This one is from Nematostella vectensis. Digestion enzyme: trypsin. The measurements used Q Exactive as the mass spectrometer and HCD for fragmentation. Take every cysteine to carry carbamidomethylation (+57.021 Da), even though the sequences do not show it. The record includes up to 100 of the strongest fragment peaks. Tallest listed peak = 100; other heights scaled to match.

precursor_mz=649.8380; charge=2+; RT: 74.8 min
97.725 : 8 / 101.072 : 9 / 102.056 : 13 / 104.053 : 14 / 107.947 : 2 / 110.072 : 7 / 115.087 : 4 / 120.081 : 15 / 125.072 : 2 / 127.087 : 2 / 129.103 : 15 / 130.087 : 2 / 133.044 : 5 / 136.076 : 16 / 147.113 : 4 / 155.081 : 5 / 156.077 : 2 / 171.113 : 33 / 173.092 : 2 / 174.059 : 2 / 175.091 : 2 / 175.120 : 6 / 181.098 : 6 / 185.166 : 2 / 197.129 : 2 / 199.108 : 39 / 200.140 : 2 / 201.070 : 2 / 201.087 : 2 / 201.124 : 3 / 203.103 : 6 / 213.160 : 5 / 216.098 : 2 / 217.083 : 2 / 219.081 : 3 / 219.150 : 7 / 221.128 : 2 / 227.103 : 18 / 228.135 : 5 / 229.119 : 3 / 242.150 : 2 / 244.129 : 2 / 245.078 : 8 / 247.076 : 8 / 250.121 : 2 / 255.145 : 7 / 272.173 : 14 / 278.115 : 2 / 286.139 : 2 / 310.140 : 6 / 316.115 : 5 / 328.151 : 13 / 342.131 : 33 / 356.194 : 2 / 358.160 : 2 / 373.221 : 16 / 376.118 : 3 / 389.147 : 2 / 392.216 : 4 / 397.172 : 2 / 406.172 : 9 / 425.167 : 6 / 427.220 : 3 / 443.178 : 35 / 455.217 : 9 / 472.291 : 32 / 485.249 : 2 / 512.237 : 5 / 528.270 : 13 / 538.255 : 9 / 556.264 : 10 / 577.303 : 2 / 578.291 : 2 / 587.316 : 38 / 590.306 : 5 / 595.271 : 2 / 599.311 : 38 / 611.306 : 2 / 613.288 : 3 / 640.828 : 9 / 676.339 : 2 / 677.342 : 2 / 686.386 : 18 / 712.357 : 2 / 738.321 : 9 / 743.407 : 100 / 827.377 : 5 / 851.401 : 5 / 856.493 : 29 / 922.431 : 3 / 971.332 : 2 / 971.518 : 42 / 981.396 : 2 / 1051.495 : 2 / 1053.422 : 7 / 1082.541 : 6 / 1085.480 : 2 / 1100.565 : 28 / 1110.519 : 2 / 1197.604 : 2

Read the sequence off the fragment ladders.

The precursor at m/z 649.8380 with charge 2+ has a neutral mass of 1297.661 Da.

With water plus a proton (19.018) as the starting point, the y ladder from the C-terminus reads:
y1 175.120: +156.102 = R
y2 272.173: +97.053 = P
y3 373.221: +101.048 = T
y4 472.291: +99.070 = V
y5 587.316: +115.025 = D
y6 686.386: +99.070 = V
y7 743.407: +57.021 = G
y8 856.493: +113.086 = L/I
y9 971.518: +115.025 = D
y10 1100.565: +129.047 = E
Spacing between the final y ion and MH+: 198.10 = a gap (could be P + T, in either order)

b ladder, read from the N-terminal end, beginning with a proton (1.007):
b2 199.108: +198.101 = a gap (could be P + T, in either order)
b3 328.151: +129.043 = E
b4 443.178: +115.027 = D
b5 556.264: +113.086 = L/I
b6 613.288: +57.024 = G
b7 712.357: +99.069 = V
b8 827.377: +115.020 = D

So far the sequence reads [198.101 Da]EDLGVDVTPR, with masses in place of the unread parts. Each L may be isoleucine.

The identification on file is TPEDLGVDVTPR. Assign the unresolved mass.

TP accounts for the 198.101 gap (calc. 198.100).
Peptide mass: 1297.651 Da (calculated).

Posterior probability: 99%
Peak assignments: 102.06 (imm(E)), 171.11 (a2), 175.12 (y1), 181.10 (b2-H2O), 199.11 (b2), 201.12 (internal VT), 217.08 (internal ED-CO), 227.10 (internal PE), 229.12 (internal DL), 245.08 (internal ED), 255.15 (y2-NH3), 272.17 (y2), 286.14 (internal DLG), 310.14 (b3-H2O), 328.15 (b3), 342.13 (internal PED), 356.19 (y3-NH3), 358.16 (internal EDL), 373.22 (y3), 425.17 (b4-H2O), 443.18 (b4), 455.22 (internal PEDL), 472.29 (y4), 512.24 (internal PEDLG), 528.27 (a5), 538.26 (b5-H2O), 556.26 (b5), 587.32 (y5), 590.31 (y11-H2O^2), 595.27 (b6-H2O), 599.31 (y11^2), 611.31 (internal PEDLGV), 613.29 (b6), 640.83 (prec-H2O^2), 686.39 (y6), 712.36 (b7), 743.41 (y7), 827.38 (b8), 856.49 (y8), 971.52 (y9), 1100.57 (y10)
Looks chimeric with: MDEAICWSSAK/2 at m/z 649.28, with 147.11 (y1), 247.08 (b2), 376.12 (b3), 392.22 (y4), 578.29 (y5), 738.32 (y6), 1051.50 (y9)